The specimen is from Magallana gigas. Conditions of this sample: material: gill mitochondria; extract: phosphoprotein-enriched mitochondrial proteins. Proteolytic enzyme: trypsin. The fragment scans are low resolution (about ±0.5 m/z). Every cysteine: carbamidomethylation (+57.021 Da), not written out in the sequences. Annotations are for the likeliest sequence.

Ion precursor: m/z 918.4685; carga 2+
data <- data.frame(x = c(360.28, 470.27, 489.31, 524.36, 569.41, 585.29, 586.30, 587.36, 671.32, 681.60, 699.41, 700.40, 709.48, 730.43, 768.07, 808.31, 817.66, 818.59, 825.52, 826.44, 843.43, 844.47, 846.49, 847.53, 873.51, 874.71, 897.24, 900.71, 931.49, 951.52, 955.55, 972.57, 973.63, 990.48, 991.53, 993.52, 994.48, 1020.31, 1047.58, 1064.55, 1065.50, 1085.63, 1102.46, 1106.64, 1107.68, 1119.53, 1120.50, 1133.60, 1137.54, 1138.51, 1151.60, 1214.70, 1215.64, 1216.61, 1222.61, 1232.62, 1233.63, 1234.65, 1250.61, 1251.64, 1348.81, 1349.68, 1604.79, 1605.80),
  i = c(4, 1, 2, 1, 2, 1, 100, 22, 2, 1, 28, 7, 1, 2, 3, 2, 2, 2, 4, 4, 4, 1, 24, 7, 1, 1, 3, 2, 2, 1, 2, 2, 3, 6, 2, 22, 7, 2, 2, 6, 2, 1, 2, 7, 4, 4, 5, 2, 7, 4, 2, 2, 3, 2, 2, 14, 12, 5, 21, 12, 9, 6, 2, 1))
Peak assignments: y(3) 360.28, y(5) 586.30, y(6) 699.41, y(7) 846.49, y(8) 993.52, y(9) 1106.64, y(11) 1348.81, y(13)++ 768.07, y(14)++ 817.66, b(7) 730.43, b(8) 843.43, b(9) 990.48, b(10) 1137.54, b(11) 1250.61, b(14) 1604.79, b(5)-H2O 470.27, b(6)-NH3 585.29, b(8)-H2O 825.52, b(9)-H2O 972.57, b(10)-H2O 1119.53, b(10)-NH3 1120.50, b(11)-H2O 1232.62, y(5) M+1 587.36, y(6) M+1 700.40, b(8) M+1 844.47, y(7) M+1 847.53, b(9) M+1 991.53, y(8) M+1 994.48, y(9) M+1 1107.68, b(10) M+1 1138.51, b(11) M+1 1251.64, y(11) M+1 1349.68, b(14) M+1 1605.80
Leading candidate: SDVSVNQLFFLPEQGR (confidence 99%)
Mods: none | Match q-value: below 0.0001 | Residues the ladder does not order: S1-D2, S4-V5, N6-Q7, P12-E13, G15-R16